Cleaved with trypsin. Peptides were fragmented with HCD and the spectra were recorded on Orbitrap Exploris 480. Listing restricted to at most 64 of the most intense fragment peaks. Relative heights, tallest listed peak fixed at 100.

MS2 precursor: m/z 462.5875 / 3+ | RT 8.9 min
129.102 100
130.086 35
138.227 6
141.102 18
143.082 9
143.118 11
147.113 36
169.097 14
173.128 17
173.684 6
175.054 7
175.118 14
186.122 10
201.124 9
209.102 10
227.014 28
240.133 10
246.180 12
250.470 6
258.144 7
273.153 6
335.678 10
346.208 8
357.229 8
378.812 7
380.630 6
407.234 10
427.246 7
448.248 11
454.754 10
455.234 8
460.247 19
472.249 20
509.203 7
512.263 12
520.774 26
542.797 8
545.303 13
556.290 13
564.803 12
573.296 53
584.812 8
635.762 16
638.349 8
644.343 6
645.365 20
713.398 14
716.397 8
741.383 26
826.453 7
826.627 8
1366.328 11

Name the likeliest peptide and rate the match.
#1 SIRDTPAK[Carbamidomethyl]NAQK (prob. 0.90)

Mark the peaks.
y1-18 (129.102), b5 (573.296), y1 (147.113), y1-17 (130.086), b9^2 (520.774), b7 (741.383), b4 (472.249), y5 (645.365), y4 (460.247), internal PA-28 (141.102), a2 (173.128), internal PA (169.097), b10^2 (556.290), a5 (545.303), b9-17^2 (512.263), b8-18^2 (454.754), y7^2 (407.234), b6^2 (335.678), b2 (201.124), y3 (346.208), y10-17^2 (584.812), y6 (716.397), b8-17^2 (455.234), b3 (357.229), y2-17 (258.144)

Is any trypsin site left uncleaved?
1 in total, after R3.